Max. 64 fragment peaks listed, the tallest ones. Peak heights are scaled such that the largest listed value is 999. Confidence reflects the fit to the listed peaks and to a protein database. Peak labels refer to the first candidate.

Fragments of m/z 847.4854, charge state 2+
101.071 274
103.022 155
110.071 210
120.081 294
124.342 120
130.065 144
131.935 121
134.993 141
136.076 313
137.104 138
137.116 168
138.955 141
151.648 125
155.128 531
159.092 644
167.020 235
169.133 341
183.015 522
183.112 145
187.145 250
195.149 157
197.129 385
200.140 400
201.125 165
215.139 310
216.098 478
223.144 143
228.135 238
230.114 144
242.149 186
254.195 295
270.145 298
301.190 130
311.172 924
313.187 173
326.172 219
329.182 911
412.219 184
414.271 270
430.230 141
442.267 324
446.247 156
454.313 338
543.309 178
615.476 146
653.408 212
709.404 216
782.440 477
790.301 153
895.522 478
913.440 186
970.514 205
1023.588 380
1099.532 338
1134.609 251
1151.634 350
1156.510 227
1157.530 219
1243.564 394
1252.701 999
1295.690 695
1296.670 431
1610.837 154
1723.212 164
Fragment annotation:
155.128: y1 +K(+8)
254.195: y2 +V
454.313: y4 +SI
653.408: y6 +QA
782.440: y7 +E
895.522: y8 +L
1023.588: y9 +Q
1151.634: y10 +Q
1252.701: y11 +T
215.139: b2 +IT
329.182: b3 +N
442.267: b4 +L
543.309: b5 +T
137.116: y1-H2O
1134.609: y10-NH3
197.129: b2-H2O
311.172: b3-H2O
187.145: a2
301.190: a3
414.271: a4
183.112: int SI-H2O
200.140: int NL-CO
201.125: int SI
216.098: int TN
228.135: int NL
230.114: int TQ
242.149: int QL
430.230: int TNLT
101.071: imm. Q
Likeliest peptide: ITNLTQQLEQASIVK(+8)
Assignment confidence: 0.99
Chemical formula: C67[13C]6H128N18[15N]2O25; Precursor error: +3.6 ppm; Intensity explained: 55%; Organism: Homo sapiens; Order taken from the database: I1-T2, Q10-A11, S12-I13

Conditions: The sample was taken from Homo sapiens. Sample details: strain: SNU-1; material: cells; health: stomach cancer; fraction: fraction 7. Peptides were produced with trypsin as the protease. Tandem mass spectra were obtained on Q Exactive by means of HCD fragmentation.